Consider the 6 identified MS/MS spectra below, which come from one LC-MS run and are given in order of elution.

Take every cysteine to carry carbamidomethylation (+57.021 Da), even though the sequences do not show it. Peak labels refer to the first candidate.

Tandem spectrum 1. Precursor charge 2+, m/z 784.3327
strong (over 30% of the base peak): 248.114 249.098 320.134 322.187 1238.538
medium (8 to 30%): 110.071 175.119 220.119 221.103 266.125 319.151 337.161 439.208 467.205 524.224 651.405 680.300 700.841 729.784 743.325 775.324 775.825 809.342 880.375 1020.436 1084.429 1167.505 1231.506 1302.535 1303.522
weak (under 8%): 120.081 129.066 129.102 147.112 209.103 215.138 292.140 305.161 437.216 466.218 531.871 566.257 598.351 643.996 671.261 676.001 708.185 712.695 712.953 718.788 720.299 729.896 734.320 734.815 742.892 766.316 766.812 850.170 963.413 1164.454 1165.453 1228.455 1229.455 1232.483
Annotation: {"y2": 322.187, "b2-NH3": 249.098, "b3-NH3": 320.134, "b2-H2O": 248.114, "y11-CH4SO": 1238.538, "prec-NH3++": 775.825, "y9-CH4SO": 1020.436, "b2": 266.125, "y10-CH4SO": 1167.505, "b3": 337.161, "prec-H2O++": 775.324, "y9": 1084.429, "y7": 880.375, "y10": 1231.506, "y11": 1302.535, "y1": 175.119, "y5": 680.300, "H immonium": 110.071, "b5-NH3": 524.224, "y6": 809.342, "b3-H2O": 319.151, "b4-NH3": 467.205, "y12++": 720.299, "y3": 437.216, "b6-NH3": 671.261, "int. HA": 209.103, "b11-NH3": 1229.455, "y4": 566.257, "y2-NH3": 305.161, "b11-H2O": 1228.455, "y8-CH4SO": 963.413, "b4-H2O": 466.218, "F immonium": 120.081}
Proposed sequence: QHAFGM[Oxidation]AENEDFR (99%)
Modified residues: oxidation on M6
Monoisotopic mass: 1566.6521 Da

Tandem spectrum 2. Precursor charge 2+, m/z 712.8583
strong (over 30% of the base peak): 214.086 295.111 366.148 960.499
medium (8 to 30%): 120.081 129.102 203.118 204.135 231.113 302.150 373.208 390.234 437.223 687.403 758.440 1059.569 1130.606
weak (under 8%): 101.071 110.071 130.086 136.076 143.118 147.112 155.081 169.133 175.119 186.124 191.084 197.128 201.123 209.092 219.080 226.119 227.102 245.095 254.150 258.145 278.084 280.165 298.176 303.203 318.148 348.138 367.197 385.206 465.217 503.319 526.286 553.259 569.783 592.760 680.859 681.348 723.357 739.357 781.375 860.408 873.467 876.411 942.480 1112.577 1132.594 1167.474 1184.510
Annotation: {"b2": 295.111, "b3": 366.148, "y10": 960.499, "y12": 1130.606, "F immonium": 120.081, "y7": 687.403, "y8": 758.440, "y11": 1059.569, "y4": 390.234, "b2-CH4SO": 231.113, "y1-H2O": 129.102, "y2": 204.135, "y4-NH3": 373.208, "a4": 437.223, "b3-CH4SO": 302.150, "y9": 873.467, "int. M[Oxidation]AV": 318.148, "y3": 303.203, "int. M[Oxidation]A": 219.080, "b4": 465.217, "y1": 147.112, "y5": 503.319, "prec-CH4SO++": 680.859, "int. PSL": 298.176, "b3-H2O": 348.138, "int. M[Oxidation]A-CO": 191.084, "int. PSL-H2O": 280.165, "y1-NH3": 130.086, "y2-H2O": 186.124, "int. SL": 201.123, "int. PSLS": 385.206, "y10-H2O": 942.480, "int. AVS": 258.145}
Proposed sequence: FM[Oxidation]AVSDAPSLSVGK (99%)
Modified residues: oxidation on M2
Monoisotopic mass: 1423.7017 Da

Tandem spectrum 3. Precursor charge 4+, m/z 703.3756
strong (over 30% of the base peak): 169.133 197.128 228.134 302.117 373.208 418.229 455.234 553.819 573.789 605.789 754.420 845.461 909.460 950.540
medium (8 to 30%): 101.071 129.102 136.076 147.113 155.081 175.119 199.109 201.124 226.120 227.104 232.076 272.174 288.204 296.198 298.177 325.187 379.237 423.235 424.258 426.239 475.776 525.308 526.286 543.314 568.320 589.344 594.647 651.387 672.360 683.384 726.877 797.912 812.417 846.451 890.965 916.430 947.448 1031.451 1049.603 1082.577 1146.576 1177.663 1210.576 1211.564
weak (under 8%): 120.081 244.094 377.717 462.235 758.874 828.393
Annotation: {"y11++": 605.789, "y8": 909.460, "y8++": 455.234, "int. PGM[Oxidation]": 302.117, "b9": 754.420, "y11-CH4SO++": 573.789, "b13++": 553.819, "b11": 950.540, "int. VGA": 228.134, "y8-CH4SO": 845.461, "b10++": 426.239, "y5": 568.320, "y11": 1210.576, "y11-CH4SO": 1146.576, "Q immonium": 101.071, "b12++": 525.308, "b14++": 589.344, "y8-CH4SO++": 423.235, "int. VQP": 325.187, "b8": 683.384, "y7": 812.417, "int. PVV": 296.198, "b14": 1177.663, "y2": 272.174, "b12": 1049.603, "int. VQPV": 424.258, "b11++": 475.776, "y1": 175.119, "b9++": 377.717}
Proposed sequence: KAVQGGAAAPVVGAVQPVPGM[Oxidation]PPM[Oxidation]PQAPR (90%)
Modified residues: oxidation on M21 and oxidation on M24
Monoisotopic mass: 2809.4731 Da

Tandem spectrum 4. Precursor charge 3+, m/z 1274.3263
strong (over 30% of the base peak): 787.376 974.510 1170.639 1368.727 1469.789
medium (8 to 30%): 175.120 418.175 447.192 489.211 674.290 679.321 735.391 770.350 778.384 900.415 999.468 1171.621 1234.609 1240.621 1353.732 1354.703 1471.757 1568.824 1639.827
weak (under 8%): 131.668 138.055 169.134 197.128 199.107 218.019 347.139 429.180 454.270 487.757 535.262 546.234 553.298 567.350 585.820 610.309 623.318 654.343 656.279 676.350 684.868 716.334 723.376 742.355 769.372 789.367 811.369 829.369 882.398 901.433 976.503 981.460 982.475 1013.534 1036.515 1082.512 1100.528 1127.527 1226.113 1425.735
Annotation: {"y13": 1368.727, "b8": 787.376, "y9": 974.510, "y14": 1469.789, "y11": 1170.639, "b14": 1353.732, "y6": 679.321, "b7": 674.290, "y14++": 735.391, "y15": 1568.824, "y7": 778.384, "b8-NH3": 770.350, "y24++": 1234.609, "b13": 1240.621, "b4": 418.175, "int. PTM[Oxidation]T": 447.192, "b5": 489.211, "y1": 175.120, "b8-CH4SO": 723.376, "int. PV-CO": 169.134, "y9++": 487.757, "b8-H2O": 769.372, "y13++": 684.868, "y13-NH3++": 676.350, "b6": 546.234, "y11++": 585.820, "int. PATALL": 567.350, "y24-NH3++": 1226.113, "int. PV": 197.128, "int. PDGLAV": 553.298, "int. PT": 199.107, "b3": 347.139, "b7-H2O": 656.279, "y4": 535.262}
Proposed sequence: AM[Oxidation]QAAGQIPATALLPTM[Oxidation]TPDGLAVTPTPVPVVGSQMTR (90%)
Modified residues: oxidation on M2 and oxidation on M17
Monoisotopic mass: 3819.9573 Da

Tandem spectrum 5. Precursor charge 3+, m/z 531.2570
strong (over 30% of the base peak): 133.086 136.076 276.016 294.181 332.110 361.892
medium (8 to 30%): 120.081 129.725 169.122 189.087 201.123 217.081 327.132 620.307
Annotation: {"Y immonium": 136.076, "y2": 294.181, "b3": 332.110, "y4": 620.307, "b2": 217.081, "F immonium": 120.081, "a2": 189.087, "int. YY": 327.132}
Proposed sequence: DTDIVDEAIYYFK (90%)
Modified residues: none
Monoisotopic mass: 1590.7454 Da

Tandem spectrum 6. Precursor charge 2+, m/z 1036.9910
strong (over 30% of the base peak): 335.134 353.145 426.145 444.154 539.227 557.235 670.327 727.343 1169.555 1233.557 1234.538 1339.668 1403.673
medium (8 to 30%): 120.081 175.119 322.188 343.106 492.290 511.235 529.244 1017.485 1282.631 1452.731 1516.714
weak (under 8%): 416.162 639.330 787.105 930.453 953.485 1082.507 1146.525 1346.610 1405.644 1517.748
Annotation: {"b5-H2O": 539.227, "b4-H2O": 426.145, "b4": 444.154, "b5": 557.235, "y10": 1233.557, "y12": 1403.673, "b7": 727.343, "y10-CH4SO": 1169.555, "b6": 670.327, "y12-CH4SO": 1339.668, "y8": 1017.485, "y2": 322.188, "b3": 343.106, "y1": 175.119, "F immonium": 120.081, "y4": 492.290, "a5": 529.244, "y9": 1146.525, "a4": 416.162, "y5": 639.330, "y7": 930.453, "y8-CH4SO": 953.485}
Proposed sequence: [Gln->pyro-Glu]-QACTLLGISESYQM[Oxidation]GIFR (99%)
Modified residues: cyclisation to pyroglutamate on the N-terminus and oxidation on M14
Monoisotopic mass: 2071.9707 Da

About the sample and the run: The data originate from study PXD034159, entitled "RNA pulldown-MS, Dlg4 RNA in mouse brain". The sample material stems from Mus musculus. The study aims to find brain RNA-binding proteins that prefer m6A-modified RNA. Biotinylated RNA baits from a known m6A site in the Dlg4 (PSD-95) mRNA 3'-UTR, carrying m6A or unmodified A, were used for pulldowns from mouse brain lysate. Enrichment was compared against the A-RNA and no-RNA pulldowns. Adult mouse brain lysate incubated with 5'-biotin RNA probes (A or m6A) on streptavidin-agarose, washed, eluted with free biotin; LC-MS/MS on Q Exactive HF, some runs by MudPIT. Sample conditions: material: brain lysate; extract: RNA pulldown eluate (biotin elution). Cleavage enzyme: trypsin. The data come from Q Exactive HF.